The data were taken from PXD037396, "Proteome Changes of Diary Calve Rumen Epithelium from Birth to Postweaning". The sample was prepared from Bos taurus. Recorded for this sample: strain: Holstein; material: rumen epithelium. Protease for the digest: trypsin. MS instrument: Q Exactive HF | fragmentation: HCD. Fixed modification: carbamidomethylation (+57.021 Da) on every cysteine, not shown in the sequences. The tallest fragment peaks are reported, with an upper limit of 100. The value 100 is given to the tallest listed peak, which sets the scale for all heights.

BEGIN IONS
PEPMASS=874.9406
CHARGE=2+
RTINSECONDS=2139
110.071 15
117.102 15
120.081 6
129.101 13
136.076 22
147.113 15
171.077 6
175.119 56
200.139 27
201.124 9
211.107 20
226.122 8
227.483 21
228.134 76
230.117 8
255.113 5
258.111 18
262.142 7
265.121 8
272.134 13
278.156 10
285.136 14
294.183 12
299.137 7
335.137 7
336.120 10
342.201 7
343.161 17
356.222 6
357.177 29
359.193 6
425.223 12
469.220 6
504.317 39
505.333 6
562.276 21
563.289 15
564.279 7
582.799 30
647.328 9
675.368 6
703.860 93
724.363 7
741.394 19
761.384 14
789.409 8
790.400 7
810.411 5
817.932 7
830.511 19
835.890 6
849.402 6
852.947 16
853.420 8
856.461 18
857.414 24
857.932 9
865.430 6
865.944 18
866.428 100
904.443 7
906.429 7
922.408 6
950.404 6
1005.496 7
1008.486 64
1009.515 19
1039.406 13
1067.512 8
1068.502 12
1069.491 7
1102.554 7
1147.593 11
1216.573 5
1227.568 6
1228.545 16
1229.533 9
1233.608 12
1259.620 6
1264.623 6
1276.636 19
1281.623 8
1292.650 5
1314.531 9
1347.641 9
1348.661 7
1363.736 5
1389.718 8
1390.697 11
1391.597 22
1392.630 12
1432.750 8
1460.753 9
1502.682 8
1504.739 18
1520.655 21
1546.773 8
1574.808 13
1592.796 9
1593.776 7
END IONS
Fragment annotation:
175.119  y1 +R
647.328  y5
1008.486  y8 +PTY
582.799  y9^2 +R
703.860  y11^2 +IE
761.384  y12^2 +D
817.932  y13^2 +L
228.134  b2 +NL
343.161  b3 +D
741.394  b6 +IER
1102.554  b9 +PTY
1233.608  b10 +M
1347.641  b11 +N
272.134  y2-17
1276.636  y10-17
1389.718  y11-17
1504.739  y12-17
211.107  b2-17
724.363  b6-17
1216.573  b10-17
200.139  a2
865.944  prec-18^2
866.428  prec-17^2
342.201  int(LDI)
136.076  imm(Y)
Shortlist:
1. NLDIERPTYMNLNR [almost certain, 99%]
Molecular formula: C74H121N23O24S; Explained intensity: 46%; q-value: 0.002; Source protein: Tubulin alpha chain (LOC100141266, A0AAF6ZD99); Position in protein: 232-245; Taxon: Bos taurus; Residues the ladder does not order: I4-E5, P7-Y9, L12-N13